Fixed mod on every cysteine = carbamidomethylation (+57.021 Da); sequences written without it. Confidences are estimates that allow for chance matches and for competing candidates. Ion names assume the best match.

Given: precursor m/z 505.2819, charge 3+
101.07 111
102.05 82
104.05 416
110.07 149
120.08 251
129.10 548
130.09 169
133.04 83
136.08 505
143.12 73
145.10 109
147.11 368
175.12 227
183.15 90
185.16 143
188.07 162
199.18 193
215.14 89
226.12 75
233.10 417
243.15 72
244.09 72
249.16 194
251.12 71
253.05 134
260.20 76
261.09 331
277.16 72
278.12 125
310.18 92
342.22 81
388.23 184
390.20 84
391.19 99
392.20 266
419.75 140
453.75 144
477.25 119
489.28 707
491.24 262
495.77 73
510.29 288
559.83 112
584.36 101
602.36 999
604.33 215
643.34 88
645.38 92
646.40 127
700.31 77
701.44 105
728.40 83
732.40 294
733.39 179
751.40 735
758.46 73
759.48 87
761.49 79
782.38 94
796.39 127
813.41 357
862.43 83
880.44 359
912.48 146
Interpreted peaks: y1 +R = 175.12, y3 +NV = 388.23, y4 +T = 489.28, y5 +L = 602.36, b2 +NK = 243.15, b3 +V = 342.22, b8 = 813.41, b9 +V = 912.48, y5-H2O = 584.36, b2-NH3 = 226.12, b8-NH3 = 796.39
Leading candidate: NKVLADDGVLTNVR - 99%
Mods: none; Monoisotopic mass: 1512.8260 Da; Precursor error: -1.4 ppm; Explained intensity: 25%; Backbone bonds with an ion: 7 of 13; Neutral mass: 1512.824 Da; Order not fixed by the main ion series: N1-K2, L4-G8, N12-V13
Apparently also in the isolation window: MEFLTNEK (2+, m/z 506.24): y1 = 147.11, b2 = 261.09, y3 = 390.20, y4 = 491.24, y5 = 604.33, y6 = 751.40, y7 = 880.44

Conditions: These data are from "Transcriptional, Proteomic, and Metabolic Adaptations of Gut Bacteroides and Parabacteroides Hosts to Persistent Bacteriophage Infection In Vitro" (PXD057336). Digestion was done with trypsin. Setup: Orbitrap Exploris 480, HCD.